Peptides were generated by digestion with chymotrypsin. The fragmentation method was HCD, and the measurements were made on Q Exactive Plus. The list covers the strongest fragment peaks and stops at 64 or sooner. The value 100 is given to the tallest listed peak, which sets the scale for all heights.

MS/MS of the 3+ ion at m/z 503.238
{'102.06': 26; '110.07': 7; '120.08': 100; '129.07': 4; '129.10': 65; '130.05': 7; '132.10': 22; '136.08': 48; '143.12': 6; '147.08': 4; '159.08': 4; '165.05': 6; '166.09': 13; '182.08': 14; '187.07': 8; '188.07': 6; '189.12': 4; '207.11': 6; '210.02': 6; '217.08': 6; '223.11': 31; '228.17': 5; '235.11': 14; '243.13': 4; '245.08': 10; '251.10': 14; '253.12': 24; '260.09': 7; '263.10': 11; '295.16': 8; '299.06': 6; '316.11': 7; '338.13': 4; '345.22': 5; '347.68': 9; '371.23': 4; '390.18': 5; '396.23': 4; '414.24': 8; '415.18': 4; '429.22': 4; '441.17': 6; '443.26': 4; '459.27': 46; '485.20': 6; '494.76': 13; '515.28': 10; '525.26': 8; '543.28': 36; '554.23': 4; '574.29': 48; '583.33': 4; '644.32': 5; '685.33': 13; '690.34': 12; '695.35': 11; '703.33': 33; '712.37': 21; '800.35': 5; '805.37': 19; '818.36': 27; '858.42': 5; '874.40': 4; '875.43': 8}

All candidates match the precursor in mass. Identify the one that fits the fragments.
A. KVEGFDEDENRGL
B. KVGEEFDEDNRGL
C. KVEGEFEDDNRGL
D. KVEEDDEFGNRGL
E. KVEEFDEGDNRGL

B, peptide KVGEEFDEDNRGL. b and y ions matched in the spectrum: 8 for A, 12 for B, 10 for C, 5 for D and 6 for E.

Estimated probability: 0.99
Peak identities: 120.08 = imm F, 574.29 = y5, 459.27 = y4, 543.28 = b5, 703.33 = y6, 818.36 = y7, 102.06 = imm E, 132.10 = y1, 805.37 = b7, 235.11 = int(FD-28), 685.33 = y6-18, 690.34 = b6, 263.10 = int(FD), 245.08 = int(DE), 515.28 = a5, 414.24 = b4, 525.26 = b5-18, 187.07 = int(GE), 316.11 = int(GEE), 217.08 = int(DE-28), 228.17 = b2, 345.22 = y3, 800.35 = y7-18, 396.23 = b4-18, 189.12 = y2, 415.18 = int(VGEE), 159.08 = int(GE-28)